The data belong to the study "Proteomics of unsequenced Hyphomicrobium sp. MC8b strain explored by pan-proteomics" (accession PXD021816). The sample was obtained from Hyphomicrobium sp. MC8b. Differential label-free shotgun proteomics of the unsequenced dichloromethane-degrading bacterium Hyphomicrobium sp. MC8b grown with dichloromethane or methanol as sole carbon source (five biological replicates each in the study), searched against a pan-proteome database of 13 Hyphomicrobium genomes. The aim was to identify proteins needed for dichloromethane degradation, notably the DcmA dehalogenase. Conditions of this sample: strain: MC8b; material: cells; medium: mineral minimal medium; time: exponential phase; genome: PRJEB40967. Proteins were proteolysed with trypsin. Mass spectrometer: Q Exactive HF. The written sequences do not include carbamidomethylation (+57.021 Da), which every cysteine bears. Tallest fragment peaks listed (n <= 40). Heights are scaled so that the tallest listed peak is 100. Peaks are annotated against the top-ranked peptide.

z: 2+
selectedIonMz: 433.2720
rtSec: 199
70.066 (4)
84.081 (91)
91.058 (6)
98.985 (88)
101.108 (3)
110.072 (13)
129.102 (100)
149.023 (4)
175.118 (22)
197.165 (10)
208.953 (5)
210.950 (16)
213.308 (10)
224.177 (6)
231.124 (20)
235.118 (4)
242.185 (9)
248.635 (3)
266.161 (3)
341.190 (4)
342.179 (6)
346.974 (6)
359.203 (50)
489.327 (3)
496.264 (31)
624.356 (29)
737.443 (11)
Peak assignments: 175.118 y1 +R | 359.203 y3 +PS | 496.264 y4 +H | 248.635 y4++ | 624.356 y5 +K | 737.443 y6 +L | 242.185 b2 +KL | 341.190 y3-H2O | 342.179 y3-NH3 | 224.177 b2-H2O | 489.327 b4-H2O | 101.108 a1 | 70.066 imm P | 84.081 imm K-NH3 | 110.072 imm H
Peptide: KLKHPSR, confident
Modifications: none | Formula: C38H68N14O9 | Theoretical neutral mass: 864.5294 Da | Cleavages seen: 5 of 6 | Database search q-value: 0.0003